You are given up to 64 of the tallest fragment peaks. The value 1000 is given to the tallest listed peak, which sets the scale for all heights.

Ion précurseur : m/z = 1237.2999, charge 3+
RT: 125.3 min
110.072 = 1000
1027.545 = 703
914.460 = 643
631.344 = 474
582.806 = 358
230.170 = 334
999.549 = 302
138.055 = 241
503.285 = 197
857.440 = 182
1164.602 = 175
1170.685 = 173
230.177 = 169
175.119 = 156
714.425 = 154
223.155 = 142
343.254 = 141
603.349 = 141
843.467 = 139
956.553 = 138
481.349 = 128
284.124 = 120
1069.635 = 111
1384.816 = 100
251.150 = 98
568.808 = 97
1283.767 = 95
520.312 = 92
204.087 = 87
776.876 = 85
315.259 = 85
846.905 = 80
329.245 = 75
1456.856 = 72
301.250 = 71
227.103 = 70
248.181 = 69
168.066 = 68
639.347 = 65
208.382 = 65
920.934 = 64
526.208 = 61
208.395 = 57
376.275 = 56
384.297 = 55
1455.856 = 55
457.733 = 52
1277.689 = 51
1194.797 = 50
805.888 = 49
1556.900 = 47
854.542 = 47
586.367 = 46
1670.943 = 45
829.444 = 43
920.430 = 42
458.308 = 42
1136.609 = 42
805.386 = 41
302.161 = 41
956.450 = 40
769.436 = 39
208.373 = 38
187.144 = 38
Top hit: [+229.1629]-LC[+57.0215]QPEGIHIC[+57.0215]DGTEAENTATLTLLEQQGLIR 0.99
Chemical formula: C154[13C]4H262N43[15N]O54S2; Calculated mass: 3708.8654 Da; Precursor error: +3.4 ppm; Intensity explained: 81%; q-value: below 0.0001; Taxon: Homo sapiens; Measured neutral mass: 3708.878 Da; Order not fixed by the main ion series: P4-E5, C10-D11, T13-E14, A15-E16, G28-I30
Identified fragments: 110.072 imm. H; 175.119 y1; 223.155 int. IH-CO; 227.103 int. PE; 230.170 whole tag; 251.150 int. IH; 284.124 int. PEG; 315.259 a1; 343.254 b1; 458.308 y4; 503.285 b2; 526.208 int. HIC[+57.0215]D; 582.806 b8(2+); 586.367 y5; 603.349 a3; 631.344 b3; 639.347 b9(2+); 714.425 y6; 776.876 b11(2+); 805.386 b12(2+); 805.888 b12(2+) isotope; 829.444 a5; 843.467 y7; 846.905 b13-H2O(2+); 857.440 b5; 914.460 b6; 920.430 b14(2+); 920.934 b14(2+) isotope; 956.553 y8; 999.549 a7; 1027.545 b7; 1069.635 y9; 1136.609 a8; 1164.602 b8; 1170.685 y10; 1277.689 b9; 1283.767 y11; 1384.816 y12; 1455.856 y13; 1456.856 y13 isotope; 1556.900 y14; 1670.943 y15

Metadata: This one is from Homo sapiens. Recorded for this sample: run type: fraction series; material: cells; fraction: 4. enzyme=trypsin. The instrument was Q Exactive HF, and the fragmentation method was HCD.